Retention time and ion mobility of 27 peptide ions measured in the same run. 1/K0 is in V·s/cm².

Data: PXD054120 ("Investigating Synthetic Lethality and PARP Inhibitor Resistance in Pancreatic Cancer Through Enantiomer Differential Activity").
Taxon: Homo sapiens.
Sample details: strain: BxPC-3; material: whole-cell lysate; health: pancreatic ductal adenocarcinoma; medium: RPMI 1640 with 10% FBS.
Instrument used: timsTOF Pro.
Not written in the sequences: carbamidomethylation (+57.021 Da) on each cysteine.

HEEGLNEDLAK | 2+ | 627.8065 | 18.0 min | 0.922
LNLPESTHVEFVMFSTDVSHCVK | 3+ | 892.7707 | 43.7 min | 1.115
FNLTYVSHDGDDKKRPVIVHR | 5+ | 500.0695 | 22.3 min | 0.804
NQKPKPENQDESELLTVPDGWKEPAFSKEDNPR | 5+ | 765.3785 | 33.5 min | 1.030
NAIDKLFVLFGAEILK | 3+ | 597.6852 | 58.9 min | 0.883
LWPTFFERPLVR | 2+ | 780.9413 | 44.6 min | 1.093
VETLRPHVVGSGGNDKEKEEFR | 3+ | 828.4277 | 18.6 min | 0.951
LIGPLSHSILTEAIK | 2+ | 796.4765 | 41.1 min | 1.080
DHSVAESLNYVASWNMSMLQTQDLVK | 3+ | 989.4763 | 58.8 min | 1.020
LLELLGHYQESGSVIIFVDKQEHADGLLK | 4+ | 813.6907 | 47.6 min | 1.044
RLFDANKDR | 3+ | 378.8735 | 13.0 min | 0.737
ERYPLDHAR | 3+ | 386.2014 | 13.2 min | 0.725
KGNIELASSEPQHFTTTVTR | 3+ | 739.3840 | 26.0 min | 0.915
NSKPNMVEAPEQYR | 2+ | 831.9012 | 20.6 min | 1.027
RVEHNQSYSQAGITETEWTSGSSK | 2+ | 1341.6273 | 23.5 min | 1.253
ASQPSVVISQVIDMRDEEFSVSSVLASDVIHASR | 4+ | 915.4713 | 57.4 min | 1.123
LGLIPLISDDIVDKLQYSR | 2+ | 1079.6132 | 55.9 min | 1.321
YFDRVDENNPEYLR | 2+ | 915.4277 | 28.9 min | 1.107
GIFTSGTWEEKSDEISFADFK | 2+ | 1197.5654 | 45.8 min | 1.302
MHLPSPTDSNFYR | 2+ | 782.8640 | 32.1 min | 1.026
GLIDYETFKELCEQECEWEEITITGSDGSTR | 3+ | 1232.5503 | 56.9 min | 1.077
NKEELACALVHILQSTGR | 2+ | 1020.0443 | 44.3 min | 1.299
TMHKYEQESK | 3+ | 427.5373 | 7.1 min | 0.739
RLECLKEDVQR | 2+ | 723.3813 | 16.9 min | 0.974
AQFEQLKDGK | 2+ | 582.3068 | 16.4 min | 0.927
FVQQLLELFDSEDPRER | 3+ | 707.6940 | 52.5 min | 0.965
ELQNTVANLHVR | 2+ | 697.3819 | 25.6 min | 0.991